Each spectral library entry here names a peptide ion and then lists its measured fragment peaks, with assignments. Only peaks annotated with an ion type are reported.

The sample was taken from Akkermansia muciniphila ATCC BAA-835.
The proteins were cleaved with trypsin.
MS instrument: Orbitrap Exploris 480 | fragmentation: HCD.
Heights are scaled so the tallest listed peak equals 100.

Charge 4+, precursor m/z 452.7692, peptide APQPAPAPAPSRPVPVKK
101.071 5 imm(Q)
129.102 100 y(1)-H2O+
141.102 19 a(2)+
147.113 7 y(1)+
169.097 14 b(2)+
275.207 6 y(2)+
297.156 6 b(3)+
392.579 7 y(11)+++
394.207 13 b(4)+
465.246 44 b(5)+
471.329 6 y(4)+
504.322 46 y(9)++
539.845 15 y(10)++
588.367 33 y(11)++
633.330 15 b(7)+
1007.629 9 y(9)+
Confidence: 99%